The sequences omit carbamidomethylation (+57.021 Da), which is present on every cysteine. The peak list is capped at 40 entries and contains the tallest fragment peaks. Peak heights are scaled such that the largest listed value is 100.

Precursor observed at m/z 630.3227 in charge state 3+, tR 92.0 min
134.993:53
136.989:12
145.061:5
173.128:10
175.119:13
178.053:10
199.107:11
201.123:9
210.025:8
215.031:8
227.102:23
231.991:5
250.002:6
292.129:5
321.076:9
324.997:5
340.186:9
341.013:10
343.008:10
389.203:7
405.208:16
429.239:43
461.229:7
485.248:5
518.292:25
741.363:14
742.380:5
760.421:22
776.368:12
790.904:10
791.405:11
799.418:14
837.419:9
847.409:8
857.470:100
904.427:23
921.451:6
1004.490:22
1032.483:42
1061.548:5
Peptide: SGFGGRVDAGQPELLTER
Certainty: near certain
Theoretical neutral mass: 1887.9439 Da
Intensity explained: 66%
Protein: DNA polymerase subunit gamma-2 (POLG2, Q9UHN1)
Position in protein: 19-36
Precursor neutral mass: 1887.946 Da
Order not fixed by the main ion series: S1-G2, G4-D8, E13-L14, T16-E17
Assigned peaks:
175.119  y1
405.208  y3
518.292  y4
760.421  y6
857.470  y7
429.239  y7(2+)
799.418  y15(2+)
145.061  b2
292.129  b3
776.368  b8
847.409  b9
904.427  b10
1032.483  b11
790.904  y15-NH3(2+)
1004.490  a11
199.107  internal-PE-CO
227.102  internal-PE
340.186  internal-PEL
791.405  y15-NH3(2+) iso1

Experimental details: The study's record names Homo sapiens and Mus musculus. Digested with trypsin. For these measurements the instrument was Q Exactive.